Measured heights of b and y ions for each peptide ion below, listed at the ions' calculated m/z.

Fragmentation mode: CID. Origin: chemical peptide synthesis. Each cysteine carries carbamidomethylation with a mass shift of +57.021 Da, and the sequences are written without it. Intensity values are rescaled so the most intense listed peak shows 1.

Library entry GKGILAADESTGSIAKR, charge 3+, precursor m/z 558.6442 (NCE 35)
mass=175.119;height=0.02 y1
mass=186.124;height=0.07 b2
mass=243.145;height=0.01 b3
mass=316.198;height=0.02 y6++
mass=356.229;height=0.05 b4
mass=366.722;height=0.04 y7++
mass=374.251;height=0.06 y3
mass=410.238;height=0.07 y8++
mass=469.313;height=0.06 b5
mass=474.759;height=0.09 y9++
mass=487.335;height=0.05 y4
mass=522.272;height=0.02 b11++
mass=532.273;height=0.09 y10++
mass=540.350;height=0.09 b6
mass=567.791;height=0.08 y11++
mass=574.367;height=0.05 y5
mass=594.299;height=0.04 b13++
mass=603.310;height=0.21 y12++
mass=611.388;height=0.02 b7
mass=631.389;height=0.12 y6
mass=650.841;height=0.07 b14++
mass=659.852;height=0.51 y13++
mass=686.359;height=0.02 b15++
mass=716.394;height=0.21 y14++
mass=726.414;height=0.06 b8
mass=732.436;height=0.06 y7
mass=744.904;height=1.00 y15++
mass=819.468;height=0.05 y8
mass=855.457;height=0.02 b9
mass=942.489;height=0.01 b10
mass=948.511;height=0.04 y9
mass=1063.538;height=0.02 y10
mass=1134.575;height=0.01 y11

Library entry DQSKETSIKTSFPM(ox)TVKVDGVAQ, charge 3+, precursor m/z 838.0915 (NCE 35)
mass=244.093;height=0.04 b2
mass=317.182;height=0.03 y3
mass=331.125;height=0.06 b3
mass=358.701;height=0.01 y7++
mass=374.203;height=0.07 y4
mass=445.217;height=0.06 b8++
mass=459.220;height=0.04 b4
mass=489.230;height=0.06 y5
mass=509.264;height=0.03 b9++
mass=559.788;height=0.10 b10++
mass=580.803;height=0.59 y11++
mass=588.262;height=0.13 b5
mass=603.304;height=0.04 b11++
mass=654.337;height=0.21 y12++
mass=676.838;height=0.25 b12++
mass=689.310;height=0.15 b6
mass=697.853;height=0.06 y13++
mass=716.394;height=0.26 y7
mass=725.365;height=0.09 b13++
mass=748.377;height=0.09 y14++
mass=776.342;height=0.13 b7
mass=798.882;height=0.18 b14++
mass=812.424;height=0.29 y15++
mass=815.462;height=0.12 y8
mass=849.406;height=0.04 b15++
mass=868.966;height=0.03 y16++
mass=889.426;height=0.46 b8
mass=898.940;height=0.41 b16++
mass=912.482;height=0.12 y17++
mass=916.510;height=0.13 y9
mass=963.006;height=0.19 y18++
mass=1012.522;height=0.24 b18++
mass=1017.521;height=0.16 b9
mass=1027.527;height=0.44 y19++
mass=1063.545;height=0.15 y10
mass=1070.036;height=0.66 b19++
mass=1091.575;height=0.22 y20++
mass=1098.546;height=0.09 b20++
mass=1118.569;height=0.18 b10
mass=1135.091;height=0.22 y21++
mass=1148.080;height=1.00 b21++
mass=1160.598;height=0.63 y11
mass=1183.599;height=0.99 b22++
mass=1199.120;height=0.03 y22++
mass=1205.601;height=0.07 b11
mass=1307.666;height=0.04 y12
mass=1352.669;height=0.25 b12
mass=1394.698;height=0.06 y13
mass=1495.746;height=0.06 y14

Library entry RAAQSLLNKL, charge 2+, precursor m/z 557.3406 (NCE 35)
mass=260.197;height=0.21 y2
mass=374.240;height=0.14 y3
mass=427.241;height=0.14 b4
mass=487.324;height=0.07 y4
mass=491.793;height=0.29 b9++
mass=514.273;height=0.14 b5
mass=627.357;height=0.57 b6
mass=740.441;height=1.00 b7
mass=854.484;height=0.79 b8
mass=982.579;height=0.07 b9

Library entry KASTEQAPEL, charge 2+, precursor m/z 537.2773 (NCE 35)
mass=200.139;height=0.01 b2
mass=261.145;height=0.02 y2
mass=358.197;height=0.65 y3
mass=388.219;height=0.02 b4
mass=407.209;height=0.06 b8++
mass=429.234;height=0.16 y4
mass=471.730;height=0.29 b9++
mass=517.262;height=0.16 b5
mass=557.293;height=0.04 y5
mass=645.320;height=0.21 b6
mass=686.336;height=0.02 y6
mass=716.357;height=1.00 b7
mass=787.383;height=0.01 y7
mass=813.410;height=0.05 b8
mass=874.415;height=0.02 y8
mass=942.453;height=0.20 b9